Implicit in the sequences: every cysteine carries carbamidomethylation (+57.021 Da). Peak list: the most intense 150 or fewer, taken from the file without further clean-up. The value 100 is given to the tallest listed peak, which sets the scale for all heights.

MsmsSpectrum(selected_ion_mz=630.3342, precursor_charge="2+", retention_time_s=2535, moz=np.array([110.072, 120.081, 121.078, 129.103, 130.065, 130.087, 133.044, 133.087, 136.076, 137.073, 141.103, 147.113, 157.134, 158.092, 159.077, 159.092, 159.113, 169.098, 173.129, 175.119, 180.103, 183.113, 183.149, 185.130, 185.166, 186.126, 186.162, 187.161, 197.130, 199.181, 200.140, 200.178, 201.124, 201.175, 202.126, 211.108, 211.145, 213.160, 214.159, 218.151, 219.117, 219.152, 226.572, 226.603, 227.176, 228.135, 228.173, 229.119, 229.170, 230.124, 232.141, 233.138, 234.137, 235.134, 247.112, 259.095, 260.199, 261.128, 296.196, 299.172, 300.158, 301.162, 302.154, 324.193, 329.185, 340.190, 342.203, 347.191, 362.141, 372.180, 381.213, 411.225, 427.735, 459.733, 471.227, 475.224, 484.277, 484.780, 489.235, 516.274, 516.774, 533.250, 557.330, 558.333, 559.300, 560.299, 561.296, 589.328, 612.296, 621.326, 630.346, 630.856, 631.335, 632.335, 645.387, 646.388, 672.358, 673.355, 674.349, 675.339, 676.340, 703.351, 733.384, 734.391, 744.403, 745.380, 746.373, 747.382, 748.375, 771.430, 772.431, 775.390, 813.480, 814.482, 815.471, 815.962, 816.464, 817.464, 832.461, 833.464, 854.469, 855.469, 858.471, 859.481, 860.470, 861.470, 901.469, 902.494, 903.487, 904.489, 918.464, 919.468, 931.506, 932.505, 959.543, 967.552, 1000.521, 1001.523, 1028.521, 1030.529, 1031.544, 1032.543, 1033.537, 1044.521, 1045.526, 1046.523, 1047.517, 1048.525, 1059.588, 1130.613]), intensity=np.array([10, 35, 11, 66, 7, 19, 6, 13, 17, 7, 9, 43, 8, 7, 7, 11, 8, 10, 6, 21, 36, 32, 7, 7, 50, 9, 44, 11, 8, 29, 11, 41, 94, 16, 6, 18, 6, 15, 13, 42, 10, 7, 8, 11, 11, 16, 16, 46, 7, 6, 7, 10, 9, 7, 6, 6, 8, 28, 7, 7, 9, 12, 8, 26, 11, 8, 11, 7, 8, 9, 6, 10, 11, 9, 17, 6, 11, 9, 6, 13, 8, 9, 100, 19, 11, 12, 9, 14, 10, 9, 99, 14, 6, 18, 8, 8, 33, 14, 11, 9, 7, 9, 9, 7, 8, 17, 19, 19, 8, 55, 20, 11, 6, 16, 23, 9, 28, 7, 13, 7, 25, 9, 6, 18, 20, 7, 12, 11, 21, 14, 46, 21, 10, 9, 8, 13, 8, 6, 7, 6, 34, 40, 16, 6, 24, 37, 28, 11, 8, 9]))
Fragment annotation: y(1) 147.113, y(2) 218.151, y(3) 347.191, y(5) 557.330, y(6) 672.358, y(7) 771.430, y(8) 918.464, y(8)++ 459.733, y(9) 1031.544, y(9)++ 516.274, y(10) 1130.613, b(2) 229.119, b(3) 342.203, b(4) 489.235, y(1)-H2O 129.103, y(1)-NH3 130.087, y(2)-H2O 200.140, y(3)-H2O 329.185, y(8)-CH4SO 854.469, y(8)-CH4SO++ 427.735, y(9)-CH4SO 967.552, y(9)-CH4SO++ 484.277, b(2)-H2O 211.108, b(3)-H2O 324.193, b(4)-H2O 471.227, a(2) 201.124, precursor-H2O++ 621.326, PLE internal 340.190, M[+15.9949]VD internal 362.141, PLEA internal 411.225, IM[+15.9949]VD internal 475.224, a(2) isotope 202.126, y(2) isotope 219.152, b(2) isotope 230.124, y(9)-CH4SO++ isotope 484.780, y(9)++ isotope 516.774, y(5) isotope 558.333, y(6) isotope 673.355, y(7) isotope 772.431, y(8)-CH4SO isotope 855.469, y(8) isotope 919.468, y(9) isotope 1032.543
Peptide: EVIM[+15.9949]VDPLEAK
Match probability: 99%
PTMs: oxidation on M4; Elemental formula: C55H94N12O19S; Bonds covered: 9 of 10; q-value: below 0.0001; Neutral mass: 1258.654 Da; Residues whose order the peaks leave open: P7-L8

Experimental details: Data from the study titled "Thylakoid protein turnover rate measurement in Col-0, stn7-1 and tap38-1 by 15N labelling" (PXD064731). Species sampled: Arabidopsis thaliana. Experimental condition: strain: Col-0; genotype: wild type; treatment: 15N metabolic labelling. The protease here was trypsin. Fragmentation was carried out by HCD, with Orbitrap Exploris 240 as the instrument.